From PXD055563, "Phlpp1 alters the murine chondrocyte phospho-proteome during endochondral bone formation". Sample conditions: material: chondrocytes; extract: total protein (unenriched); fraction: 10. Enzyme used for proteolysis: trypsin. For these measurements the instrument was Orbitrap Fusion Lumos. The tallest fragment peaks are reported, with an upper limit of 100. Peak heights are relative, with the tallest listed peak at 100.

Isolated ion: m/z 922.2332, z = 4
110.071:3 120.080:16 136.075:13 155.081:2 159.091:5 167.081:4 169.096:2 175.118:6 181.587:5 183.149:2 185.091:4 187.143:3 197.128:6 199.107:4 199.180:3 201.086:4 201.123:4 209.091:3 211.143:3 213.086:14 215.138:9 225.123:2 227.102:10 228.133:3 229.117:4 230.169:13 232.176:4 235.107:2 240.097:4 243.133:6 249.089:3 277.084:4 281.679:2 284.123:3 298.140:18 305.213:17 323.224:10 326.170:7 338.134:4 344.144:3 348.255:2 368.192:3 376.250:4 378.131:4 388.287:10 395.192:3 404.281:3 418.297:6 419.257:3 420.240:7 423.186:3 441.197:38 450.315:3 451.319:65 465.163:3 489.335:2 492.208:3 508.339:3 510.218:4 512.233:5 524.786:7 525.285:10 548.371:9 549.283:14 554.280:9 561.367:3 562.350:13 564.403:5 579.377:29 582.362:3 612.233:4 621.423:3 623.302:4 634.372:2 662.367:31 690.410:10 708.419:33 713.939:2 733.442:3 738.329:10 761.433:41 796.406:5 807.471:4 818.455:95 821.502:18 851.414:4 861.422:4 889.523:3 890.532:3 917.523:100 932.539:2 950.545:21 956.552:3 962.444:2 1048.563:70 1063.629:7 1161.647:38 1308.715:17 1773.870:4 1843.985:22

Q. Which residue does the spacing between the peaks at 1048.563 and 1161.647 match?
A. It works out to 113.084, which fits leucine or isoleucine (L/I) (residue mass 113.084).

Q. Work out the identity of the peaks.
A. immonium F (120.080); internal AP (169.096); internal PD-CO (185.091); internal EP-CO (199.107); internal EA (201.086); internal DL-CO (201.123); internal EP-H2O (209.091); internal PD (213.086); internal EL-CO (215.138); internal EL-H2O (225.123); internal EP (227.102); internal DL (229.117); internal FS (235.107); internal EL (243.133); internal TM(+15.99) (249.089); internal M(+15.99)E (277.084); y2-NH3²⁺ (281.679); internal APD (284.123); internal PEA (298.140); tag ion (305.213); internal PDL (326.170); internal DLD (344.144); internal TM(+15.99)E (378.131); internal PEAP (395.192); b1 (420.240); internal PDLD (441.197); y1 (451.319); internal STM(+15.99)E (465.163); internal PEAPD (510.218); b2 (549.283); internal PDLDL (554.280); y2-H2O (561.367); y2-NH3 (562.350); y2 (579.377); internal PEAPDL (623.302); a3 (634.372); b3 (662.367); y3-H2O (690.410); y3 (708.419); a4 (733.442); b4 (761.433); b5 (818.455); y4 (821.502); a6 (889.523); a6 M+1 (890.532); b6 (917.523); y5-H2O (932.539); y5 (950.545); b7 (1048.563); y6 (1063.629); b8 (1161.647); b9 (1308.715)

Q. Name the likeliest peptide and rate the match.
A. (+304.21)-DELVGVMIFSTM(+15.99)EPEAPDLDLIEIEQK(+304.21) - confident

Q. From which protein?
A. Sorting nexin-9 (Snx9, Q91VH2), residues 372 to 398.

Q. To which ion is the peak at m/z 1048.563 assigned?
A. The ion at m/z 1048.563 is b7, corresponding to the first 7 residues (DELVGVM), charge 1+.

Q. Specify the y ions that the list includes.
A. y1, y2, y3, y4, y5 and y6.